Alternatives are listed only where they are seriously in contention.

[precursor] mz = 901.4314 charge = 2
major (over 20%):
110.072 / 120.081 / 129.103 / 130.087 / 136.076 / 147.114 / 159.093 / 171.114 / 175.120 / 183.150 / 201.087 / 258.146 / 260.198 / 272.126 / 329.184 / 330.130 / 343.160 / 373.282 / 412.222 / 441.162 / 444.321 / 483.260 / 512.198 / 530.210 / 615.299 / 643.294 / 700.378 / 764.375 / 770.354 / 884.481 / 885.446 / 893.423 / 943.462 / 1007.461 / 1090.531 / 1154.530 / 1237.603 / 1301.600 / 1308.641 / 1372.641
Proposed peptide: SGLATAFFNEGNM(ox)SLAR
Reliability: 99%
PTMs: oxidation on M13
Formula: C77H120N22O26S
Calculated mass: 1800.8465 Da
Mass error: +1.0 ppm
Explained intensity: 45%
Precursor neutral mass: 1800.848 Da
Fragment assignments: 175.120 [y1+], 764.375 [y7+], 893.423 [y8+], 1007.461 [y9+], 1154.530 [y10+], 1301.600 [y11+], 1372.641 [y12+], 258.146 [b3+], 329.184 [b4+], 700.378 [y7-CH4SO+], 943.462 [y9-CH4SO+], 1090.531 [y10-CH4SO+], 1237.603 [y11-CH4SO+], 1308.641 [y12-CH4SO+], 412.222 [b5-H2O+], 483.260 [b6-H2O+], 120.081 [F immonium]

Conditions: Digest: trypsin. The experiment used HCD for fragmentation.